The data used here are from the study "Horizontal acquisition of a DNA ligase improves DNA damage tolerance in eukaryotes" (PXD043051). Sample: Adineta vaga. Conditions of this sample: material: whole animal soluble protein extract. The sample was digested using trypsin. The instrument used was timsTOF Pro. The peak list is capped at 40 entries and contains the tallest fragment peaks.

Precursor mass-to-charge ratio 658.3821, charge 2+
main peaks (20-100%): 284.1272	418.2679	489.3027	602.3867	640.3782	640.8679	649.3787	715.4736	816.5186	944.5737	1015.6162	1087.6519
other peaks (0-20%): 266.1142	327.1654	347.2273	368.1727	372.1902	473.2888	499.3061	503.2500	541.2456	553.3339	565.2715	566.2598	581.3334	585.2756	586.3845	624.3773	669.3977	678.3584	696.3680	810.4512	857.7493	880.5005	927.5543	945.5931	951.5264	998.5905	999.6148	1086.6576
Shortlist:
1. QTAAQTILAALSK: confident, 99%
Chemical formula: C57H102N16O19 | Mass error: -0.8 ppm | Intensity explained: 70% | Backbone bonds with an ion: 9 of 12 | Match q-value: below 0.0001 | Measured neutral mass: 1314.750 Da
Interpreted peaks:
284.1272 b3-NH3
347.2273 y3
372.1902 b4
418.2679 y4
489.3027 y5
499.3061 y10-H2O^2
602.3867 y6
649.3787 precursor-H2O^2
696.3680 b7-H2O
715.4736 y7
810.4512 b8-NH3
816.5186 y8
880.5005 b9-H2O
927.5543 y9-NH3
944.5737 y9
951.5264 b10-H2O
998.5905 y10-NH3
1015.6162 y10
1086.6576 y11